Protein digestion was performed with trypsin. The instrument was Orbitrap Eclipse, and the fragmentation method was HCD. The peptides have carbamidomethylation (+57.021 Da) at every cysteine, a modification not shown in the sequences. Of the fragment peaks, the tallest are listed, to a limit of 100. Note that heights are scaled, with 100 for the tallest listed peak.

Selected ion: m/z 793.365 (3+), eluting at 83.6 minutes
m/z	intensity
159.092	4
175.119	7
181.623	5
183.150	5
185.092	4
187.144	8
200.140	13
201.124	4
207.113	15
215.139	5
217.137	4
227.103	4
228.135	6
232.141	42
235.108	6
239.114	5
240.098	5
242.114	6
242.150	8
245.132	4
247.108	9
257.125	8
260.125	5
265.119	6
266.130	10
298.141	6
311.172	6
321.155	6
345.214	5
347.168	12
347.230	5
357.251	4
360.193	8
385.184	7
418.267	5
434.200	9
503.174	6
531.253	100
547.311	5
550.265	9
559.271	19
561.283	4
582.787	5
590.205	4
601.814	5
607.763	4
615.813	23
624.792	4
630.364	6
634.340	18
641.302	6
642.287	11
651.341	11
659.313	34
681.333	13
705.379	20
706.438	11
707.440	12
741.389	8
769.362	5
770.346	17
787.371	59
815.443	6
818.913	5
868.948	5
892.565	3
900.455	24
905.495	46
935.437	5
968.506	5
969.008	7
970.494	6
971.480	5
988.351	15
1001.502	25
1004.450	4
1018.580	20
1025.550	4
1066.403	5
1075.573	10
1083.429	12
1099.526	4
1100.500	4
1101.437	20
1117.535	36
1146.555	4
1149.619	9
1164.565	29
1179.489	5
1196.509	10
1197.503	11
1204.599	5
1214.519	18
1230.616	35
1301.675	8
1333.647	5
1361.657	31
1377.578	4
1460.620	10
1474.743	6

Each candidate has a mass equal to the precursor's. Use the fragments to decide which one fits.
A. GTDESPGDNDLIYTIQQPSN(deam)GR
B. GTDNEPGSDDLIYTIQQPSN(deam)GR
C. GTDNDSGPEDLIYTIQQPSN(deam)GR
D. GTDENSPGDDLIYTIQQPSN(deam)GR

Option C. b and y ions matched: 16 for A, 16 for B, 18 for C and 16 for D.

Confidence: secure, 99%
Assignments: 175.119 = y1 | 185.092 = internal PS | 187.144 = internal TI-CO | 215.139 = internal TI | 227.103 = internal PE | 232.141 = y2 | 242.114 = internal SGP | 242.150 = internal IQ | 247.108 = internal YT-H2O | 257.125 = y5-H2O(2+) | 265.119 = internal YT | 266.130 = y5(2+) | 321.155 = y6-H2O(2+) | 347.168 = y3 | 385.184 = y7-H2O(2+) | 434.200 = y4 | 503.174 = b5 | 531.253 = y5 | 582.787 = y10(2+) | 590.205 = b6 | 641.302 = y6-H2O | 642.287 = y6-NH3 | 659.313 = y6 | 769.362 = y7-H2O | 770.346 = y7-NH3 | 787.371 = y7 | 900.455 = y8 | 988.351 = b10 | 1001.502 = y9 | 1083.429 = b11-H2O | 1101.437 = b11 | 1146.555 = y10-H2O | 1164.565 = y10 | 1196.509 = b12-H2O | 1197.503 = b12-NH3 | 1214.519 = b12 | 1377.578 = b13 | 1460.620 = b14-H2O